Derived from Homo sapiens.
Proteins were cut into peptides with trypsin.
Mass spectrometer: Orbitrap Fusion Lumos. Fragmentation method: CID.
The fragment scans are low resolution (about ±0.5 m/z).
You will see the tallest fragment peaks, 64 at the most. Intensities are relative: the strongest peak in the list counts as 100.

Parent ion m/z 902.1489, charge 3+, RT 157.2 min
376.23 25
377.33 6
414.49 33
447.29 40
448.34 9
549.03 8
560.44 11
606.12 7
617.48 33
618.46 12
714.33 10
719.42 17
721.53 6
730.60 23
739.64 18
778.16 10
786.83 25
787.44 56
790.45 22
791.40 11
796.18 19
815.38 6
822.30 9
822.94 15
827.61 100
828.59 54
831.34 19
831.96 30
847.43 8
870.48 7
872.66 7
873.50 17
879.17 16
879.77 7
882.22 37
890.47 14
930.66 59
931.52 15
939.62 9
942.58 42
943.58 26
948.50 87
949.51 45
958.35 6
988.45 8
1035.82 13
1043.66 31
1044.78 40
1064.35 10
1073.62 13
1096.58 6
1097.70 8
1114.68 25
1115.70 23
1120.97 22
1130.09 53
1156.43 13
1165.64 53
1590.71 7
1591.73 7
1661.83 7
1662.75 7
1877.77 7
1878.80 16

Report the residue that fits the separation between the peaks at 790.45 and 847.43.
With a residue mass of 57.02, glycine (G) matches the gap of 56.98.

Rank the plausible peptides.
(tmt)-DSSSLAGTPSDETLATDPLGLAK(tmt) [99%]

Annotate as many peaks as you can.
376.23 -> y1; 377.33 -> y1 M+1; 414.49 -> y6++; 447.29 -> y2; 448.34 -> y2 M+1; 560.44 -> y3; 617.48 -> y4; 618.46 -> y4 M+1; 719.42 -> b5; 730.60 -> y5; 739.64 -> b13++; 778.16 -> y13-H2O++; 786.83 -> y13++ or b14-H2O++; 790.45 -> b6; 791.40 -> b6 M+1; 796.18 -> b14++; 827.61 -> y6; 828.59 -> y6 M+1; 831.34 -> b15++; 847.43 -> b7; 879.17 -> y15++; 882.22 -> b16++; 930.66 -> b17-H2O++; 939.62 -> b17++; 942.58 -> y7; 943.58 -> y7 M+1; 948.50 -> b8; 949.51 -> b8 M+1; 958.35 -> y17++; 988.45 -> b18++; 1035.82 -> b19-H2O++; 1043.66 -> y8; 1044.78 -> b19++; 1096.58 -> y9-H2O; 1097.70 -> y9-NH3; 1114.68 -> y9; 1590.71 -> b14; 1591.73 -> b14 M+1; 1661.83 -> b15; 1662.75 -> b15 M+1; 1877.77 -> b17

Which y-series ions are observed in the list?
y1, y2, y3, y4, y5, y6, y7, y8, y9, y15 and y17.

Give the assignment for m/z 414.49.
For m/z 414.49, the assignment is y6++: the last 6 residues (PLGLAK), charge 2+.

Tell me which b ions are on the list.
b5, b6, b7, b8, b13, b14, b15, b16, b17, b18 and b19.

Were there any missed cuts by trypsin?
No missed cleavages.